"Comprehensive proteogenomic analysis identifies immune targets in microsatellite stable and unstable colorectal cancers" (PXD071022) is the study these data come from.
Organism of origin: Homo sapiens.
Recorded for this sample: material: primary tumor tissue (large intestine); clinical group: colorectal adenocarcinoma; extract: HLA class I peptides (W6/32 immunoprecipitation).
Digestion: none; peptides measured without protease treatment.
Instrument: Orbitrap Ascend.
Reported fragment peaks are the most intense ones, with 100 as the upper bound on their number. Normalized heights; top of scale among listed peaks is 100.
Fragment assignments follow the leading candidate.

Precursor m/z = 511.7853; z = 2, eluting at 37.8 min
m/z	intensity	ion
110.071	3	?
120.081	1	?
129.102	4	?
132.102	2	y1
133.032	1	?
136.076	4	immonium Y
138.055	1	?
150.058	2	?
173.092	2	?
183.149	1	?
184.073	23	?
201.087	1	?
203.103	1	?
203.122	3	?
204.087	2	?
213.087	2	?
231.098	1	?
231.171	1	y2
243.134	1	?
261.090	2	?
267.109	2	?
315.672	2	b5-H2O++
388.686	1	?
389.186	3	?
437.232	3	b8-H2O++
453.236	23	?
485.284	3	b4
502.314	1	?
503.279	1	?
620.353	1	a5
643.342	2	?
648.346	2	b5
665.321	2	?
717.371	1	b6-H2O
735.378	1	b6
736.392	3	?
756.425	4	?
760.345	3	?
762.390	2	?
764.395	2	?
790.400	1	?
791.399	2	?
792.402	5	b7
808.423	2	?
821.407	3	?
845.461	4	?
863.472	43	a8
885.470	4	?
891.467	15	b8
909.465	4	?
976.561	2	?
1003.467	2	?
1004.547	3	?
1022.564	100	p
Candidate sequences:
* REAKYSGVL: 90%
Modified residues: none | Monoisotopic mass: 1021.5556 Da | Matched intensity: 59% | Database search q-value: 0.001 | From protein: Mitochondrial carrier homolog 1 (MTCH1, Q9NZJ7) | Taxon: Homo sapiens | Precursor neutral mass: 1021.556 Da | Stretches of unproven order: R1-K4